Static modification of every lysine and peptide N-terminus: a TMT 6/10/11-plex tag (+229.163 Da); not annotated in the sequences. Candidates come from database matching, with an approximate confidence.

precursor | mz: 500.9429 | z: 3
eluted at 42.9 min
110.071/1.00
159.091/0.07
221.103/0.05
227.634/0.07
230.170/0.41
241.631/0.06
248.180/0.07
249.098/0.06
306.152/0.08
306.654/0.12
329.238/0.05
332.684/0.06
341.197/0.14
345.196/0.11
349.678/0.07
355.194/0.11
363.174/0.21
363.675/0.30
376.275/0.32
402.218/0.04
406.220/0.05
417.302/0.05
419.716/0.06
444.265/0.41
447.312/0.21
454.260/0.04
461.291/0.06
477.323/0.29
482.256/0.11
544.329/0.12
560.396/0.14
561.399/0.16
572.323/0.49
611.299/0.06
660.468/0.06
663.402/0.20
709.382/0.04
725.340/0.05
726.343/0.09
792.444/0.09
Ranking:
- VDQHEWTK - 0.99
PTMs: only the fixed ones
Molecular formula: C62[13C]8H107N15[15N]2O19
Theoretical neutral mass: 1499.8138 Da
Precursor mass error: -4.6 ppm
Matched intensity: 59%
Cleavages seen: 7 of 7
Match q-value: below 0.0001
Species: Equus caballus
Precursor neutral mass: 1499.807 Da
What each peak is: 376.275 y1; 477.323 y2; 663.402 y3; 792.444 y4; 329.238 b1; 444.265 b2; 572.323 b3; 709.382 b4; 355.194 b4^2; 419.716 b5^2; 544.329 a3; 110.071 imm(H); 159.091 imm(W); 230.170 whole tag

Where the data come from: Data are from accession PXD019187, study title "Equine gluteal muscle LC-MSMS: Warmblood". The sample was taken from Equus caballus. Conditions of this sample: strain: Warmblood; material: gluteus medius muscle; mixed groups: myofibrillar myopathy and control horses in one TMT10 set; extract: RIPA buffer protein extract, tryptic peptides. Peptides were generated by digestion with trypsin. MS used: Q Exactive HF.